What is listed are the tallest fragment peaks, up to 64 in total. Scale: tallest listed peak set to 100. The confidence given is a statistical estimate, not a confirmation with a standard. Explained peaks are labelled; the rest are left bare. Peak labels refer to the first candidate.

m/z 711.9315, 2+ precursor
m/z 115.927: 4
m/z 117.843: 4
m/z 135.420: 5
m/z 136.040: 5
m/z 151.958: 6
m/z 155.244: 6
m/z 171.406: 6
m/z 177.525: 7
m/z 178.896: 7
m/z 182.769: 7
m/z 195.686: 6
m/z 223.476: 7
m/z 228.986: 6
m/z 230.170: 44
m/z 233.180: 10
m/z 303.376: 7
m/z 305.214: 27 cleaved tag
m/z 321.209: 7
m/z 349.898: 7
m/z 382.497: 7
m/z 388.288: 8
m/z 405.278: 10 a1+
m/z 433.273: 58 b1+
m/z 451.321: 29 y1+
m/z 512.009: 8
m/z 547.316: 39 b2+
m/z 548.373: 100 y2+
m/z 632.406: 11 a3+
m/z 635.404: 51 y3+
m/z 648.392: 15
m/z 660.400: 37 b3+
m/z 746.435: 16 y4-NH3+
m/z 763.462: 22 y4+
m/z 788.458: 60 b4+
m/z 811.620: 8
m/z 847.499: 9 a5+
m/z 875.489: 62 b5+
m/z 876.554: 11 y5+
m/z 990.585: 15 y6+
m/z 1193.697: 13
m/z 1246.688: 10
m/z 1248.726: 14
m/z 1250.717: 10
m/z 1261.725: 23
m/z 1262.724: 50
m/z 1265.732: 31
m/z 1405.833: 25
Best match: (+304.21)-QNLQSPK(+304.21) 99%
Modified residues: a TMTpro tag on the N-terminus and a TMTpro tag on K7
Elemental formula: C50[13C]14H109N13[15N]4O18
Monoisotopic mass: 1421.8488 Da
Share of listed intensity explained: 60%
Bond coverage: 6 of 6
Source protein: Nitric oxide synthase 1 (Nos1, Q9Z0J4)
Residues: 1001-1007
Protein's organism: Mus musculus
Observed mass: 1421.848 Da
Order not fixed by the main ion series: none

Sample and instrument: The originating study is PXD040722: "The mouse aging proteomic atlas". The sample was sourced from Mus musculus. Cleaved with trypsin. Data were collected on Orbitrap Fusion Lumos.